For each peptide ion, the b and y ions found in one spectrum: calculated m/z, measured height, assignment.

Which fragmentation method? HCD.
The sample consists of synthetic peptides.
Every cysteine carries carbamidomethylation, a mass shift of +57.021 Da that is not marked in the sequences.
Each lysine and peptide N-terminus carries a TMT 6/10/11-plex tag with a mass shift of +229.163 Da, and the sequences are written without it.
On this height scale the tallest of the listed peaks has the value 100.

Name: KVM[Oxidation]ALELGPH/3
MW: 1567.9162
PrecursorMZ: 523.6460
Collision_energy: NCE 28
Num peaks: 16
156.077 45 y1
253.130 47 y2
294.218 7 b1^2
310.151 24 y3
343.752 7 b2^2
417.270 5 b3^2
423.235 21 y4
452.788 10 b4^2
509.330 22 b5^2
552.278 1 y5
573.852 77 b6^2
630.393 23 b7^2
658.904 100 b8^2
665.362 1 y6
707.431 10 b9^2
736.399 1 y7

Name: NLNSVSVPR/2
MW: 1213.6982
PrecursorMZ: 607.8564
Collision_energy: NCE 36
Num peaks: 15
175.119 46 y1
272.172 69 y2
344.213 69 b1
371.240 15 y3
457.297 31 b2
458.272 15 y4
557.341 8 y5
571.340 38 b3
644.373 23 y6
658.372 54 b4
757.441 38 b5
758.416 46 y7
844.473 100 b6
871.500 31 y8
943.541 31 b7

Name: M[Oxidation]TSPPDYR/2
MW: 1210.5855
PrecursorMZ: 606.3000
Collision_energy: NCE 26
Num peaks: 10
175.119 3 y1
338.182 100 y2
377.206 2 b1
478.253 1 b2
565.285 6 b3
647.315 2 y5
734.347 3 y6
835.394 3 y7
874.418 63 b6
1037.481 2 b7

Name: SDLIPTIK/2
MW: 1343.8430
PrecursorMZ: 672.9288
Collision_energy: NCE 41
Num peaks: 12
317.202 6 b1
376.276 26 y1
432.229 100 b2
489.360 12 y2
545.313 66 b3
590.407 7 y3
658.397 30 b4
687.460 59 y4
755.450 1 b5
800.544 4 y5
856.498 3 b6
913.628 2 y6